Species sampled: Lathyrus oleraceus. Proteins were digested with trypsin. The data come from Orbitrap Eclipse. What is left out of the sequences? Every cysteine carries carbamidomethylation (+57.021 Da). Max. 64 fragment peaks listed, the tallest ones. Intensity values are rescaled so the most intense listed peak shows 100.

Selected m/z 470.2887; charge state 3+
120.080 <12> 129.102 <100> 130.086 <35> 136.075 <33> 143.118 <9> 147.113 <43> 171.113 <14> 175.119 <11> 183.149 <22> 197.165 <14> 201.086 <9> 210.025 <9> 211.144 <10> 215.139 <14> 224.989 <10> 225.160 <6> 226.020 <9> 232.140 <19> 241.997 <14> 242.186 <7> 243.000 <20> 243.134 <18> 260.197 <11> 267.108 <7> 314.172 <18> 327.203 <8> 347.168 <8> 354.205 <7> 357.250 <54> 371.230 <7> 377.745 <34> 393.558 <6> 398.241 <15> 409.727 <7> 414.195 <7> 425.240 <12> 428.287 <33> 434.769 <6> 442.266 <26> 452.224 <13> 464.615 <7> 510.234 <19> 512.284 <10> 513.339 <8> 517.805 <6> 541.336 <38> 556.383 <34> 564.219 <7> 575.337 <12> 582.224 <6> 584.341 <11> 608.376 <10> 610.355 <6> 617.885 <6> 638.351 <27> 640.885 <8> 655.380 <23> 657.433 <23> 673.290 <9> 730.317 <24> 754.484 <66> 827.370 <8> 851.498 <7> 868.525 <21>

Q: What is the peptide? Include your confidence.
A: KLEAVNPTKAPLK (99%)

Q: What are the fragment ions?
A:
* 129.102 = y1-H2O
* 130.086 = y1-NH3
* 143.118 = AV-CO internal
* 147.113 = y1
* 171.113 = AV internal
* 183.149 = PL-CO internal
* 201.086 = EA internal
* 211.144 = PL internal
* 215.139 = LE-CO internal
* 225.160 = b2-NH3
* 242.186 = b2
* 243.134 = LE internal
* 260.197 = y2
* 314.172 = LEA internal
* 327.203 = PTK internal
* 354.205 = b3-NH3
* 357.250 = y3
* 371.230 = b3
* 377.745 = y7^2+
* 398.241 = PTKA internal
* 425.240 = b4-NH3
* 428.287 = y4
* 434.769 = y8^2+
* 442.266 = b4
* 464.615 = p-NH3^3+
* 513.339 = a5
* 517.805 = b10-H2O^2+
* 541.336 = b5
* 556.383 = y5
* 575.337 = b11^2+
* 584.341 = y11^2+
* 608.376 = PTKAPL internal
* 638.351 = b6-NH3
* 640.885 = y12^2+
* 655.380 = b6
* 657.433 = y6
* 754.484 = y7
* 851.498 = y8-NH3
* 868.525 = y8

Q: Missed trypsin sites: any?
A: 2 (after K1 and K9).